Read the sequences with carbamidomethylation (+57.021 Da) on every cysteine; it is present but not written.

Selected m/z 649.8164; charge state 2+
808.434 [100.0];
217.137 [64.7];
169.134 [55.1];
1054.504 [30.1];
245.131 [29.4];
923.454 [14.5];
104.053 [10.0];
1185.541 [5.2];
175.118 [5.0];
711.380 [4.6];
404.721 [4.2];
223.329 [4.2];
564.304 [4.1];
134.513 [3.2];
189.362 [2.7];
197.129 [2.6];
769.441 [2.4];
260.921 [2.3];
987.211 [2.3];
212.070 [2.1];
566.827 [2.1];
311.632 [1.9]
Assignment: LMMDPFEFIR
Estimated probability: 0.99
Mods: none
Molecular formula: C60H91N13O15S2
Mass error: -1.3 ppm
Bond coverage: 6 of 9
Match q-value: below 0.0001
Protein's organism: Nitrososphaera viennensis
Observed mass: 1297.618 Da
Residues the ladder does not order: F6-I9
What each peak is: y1 175.12 | y5 711.38 | y6 808.43 | y6++ 404.72 | y7 923.45 | y8 1054.50 | y9 1185.54 | b2 245.13 | a2 217.14 | imm. M 104.05

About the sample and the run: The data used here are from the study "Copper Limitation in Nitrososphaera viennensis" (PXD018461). Organism of origin: Nitrososphaera viennensis EN76. Experimental condition: strain: EN76; material: cells; treatment: copper limitation (TETA chelator); time: 13 days; extract: TRIzol protein extract. The protease used was trypsin. The instrument used was Q Exactive Plus. Note that fragments of known charge are reported as if singly charged.